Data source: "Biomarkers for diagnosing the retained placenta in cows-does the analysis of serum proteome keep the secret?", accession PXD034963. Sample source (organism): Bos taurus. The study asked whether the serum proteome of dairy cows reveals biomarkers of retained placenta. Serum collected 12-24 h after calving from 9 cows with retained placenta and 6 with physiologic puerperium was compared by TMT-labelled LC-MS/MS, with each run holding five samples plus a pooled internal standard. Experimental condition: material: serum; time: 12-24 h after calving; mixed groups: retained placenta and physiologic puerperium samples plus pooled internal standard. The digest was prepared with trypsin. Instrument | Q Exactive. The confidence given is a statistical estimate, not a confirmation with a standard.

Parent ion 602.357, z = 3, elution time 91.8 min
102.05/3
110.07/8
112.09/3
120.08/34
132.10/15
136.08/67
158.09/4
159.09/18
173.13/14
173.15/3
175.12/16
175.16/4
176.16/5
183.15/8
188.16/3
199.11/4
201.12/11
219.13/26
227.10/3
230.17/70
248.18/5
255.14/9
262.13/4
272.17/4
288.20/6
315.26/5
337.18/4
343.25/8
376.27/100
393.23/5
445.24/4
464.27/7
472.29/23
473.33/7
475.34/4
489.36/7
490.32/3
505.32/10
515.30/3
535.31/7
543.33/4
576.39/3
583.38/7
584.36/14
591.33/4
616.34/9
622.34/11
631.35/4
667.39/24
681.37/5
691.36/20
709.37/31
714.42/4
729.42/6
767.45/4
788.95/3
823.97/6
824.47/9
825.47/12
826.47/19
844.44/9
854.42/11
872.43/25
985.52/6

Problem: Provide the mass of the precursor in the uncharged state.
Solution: 1804.049 Da, the result of (m/z minus 1.00728) times 3.

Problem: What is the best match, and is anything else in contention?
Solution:
1. (+229.16)-IEELFK(+229.16)DLSPR, probability 98%

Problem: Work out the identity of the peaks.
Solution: {"102.05": "immonium E", "112.09": "immonium R-NH3", "120.08": "immonium F", "158.09": "y1-NH3", "175.12": "y1", "230.17": "cleaved tag", "255.14": "y2-NH3", "272.17": "y2", "315.26": "a1", "343.25": "b1", "472.29": "y4", "667.39": "b7++", "714.42": "b4", "767.45": "b9++"}